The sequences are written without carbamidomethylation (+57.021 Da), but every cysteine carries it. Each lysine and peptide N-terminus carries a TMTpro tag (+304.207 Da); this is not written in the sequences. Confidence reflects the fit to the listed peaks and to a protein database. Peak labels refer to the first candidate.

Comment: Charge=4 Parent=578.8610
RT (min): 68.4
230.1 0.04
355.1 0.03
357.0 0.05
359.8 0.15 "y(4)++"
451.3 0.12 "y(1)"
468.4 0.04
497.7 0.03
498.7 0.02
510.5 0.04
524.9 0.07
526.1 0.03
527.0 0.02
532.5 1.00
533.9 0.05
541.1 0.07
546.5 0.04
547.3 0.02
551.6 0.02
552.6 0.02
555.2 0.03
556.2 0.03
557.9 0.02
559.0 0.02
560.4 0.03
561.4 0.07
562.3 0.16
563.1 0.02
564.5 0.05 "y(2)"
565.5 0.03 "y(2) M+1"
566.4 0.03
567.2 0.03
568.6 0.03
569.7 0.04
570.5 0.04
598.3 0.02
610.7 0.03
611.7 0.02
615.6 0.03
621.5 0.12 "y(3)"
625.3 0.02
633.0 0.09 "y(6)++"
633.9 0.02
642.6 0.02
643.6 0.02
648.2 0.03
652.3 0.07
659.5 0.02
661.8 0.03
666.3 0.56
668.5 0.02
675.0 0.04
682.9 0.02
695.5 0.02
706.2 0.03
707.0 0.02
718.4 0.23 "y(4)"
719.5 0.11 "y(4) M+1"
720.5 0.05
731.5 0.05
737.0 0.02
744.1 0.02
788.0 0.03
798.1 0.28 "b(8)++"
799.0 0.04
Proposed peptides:
1. QLEM[+15.9949]ILNKPGLK | 0.99
PTMs: oxidation on M4
Formula: C86[13C]21H185N19[15N]6O27S
Mass error: +1.3 ppm
Intensity explained: 26%
Bond coverage: 5 of 11
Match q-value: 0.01
Observed mass: 2311.415 Da

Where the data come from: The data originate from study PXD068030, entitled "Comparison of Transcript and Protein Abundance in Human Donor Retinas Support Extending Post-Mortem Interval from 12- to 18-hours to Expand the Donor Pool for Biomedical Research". Biological source: Homo sapiens. The sample: material: retina (macular punch inferior to fovea); mixed in multiplex: post-mortem interval 12 h and 18 h, 7 donors; fraction: high pH fraction 35% acetonitrile. The peptides result from digestion with trypsin. Acquisition: CID on Orbitrap Eclipse. Fragment masses are of low resolution, good to about 0.5 m/z.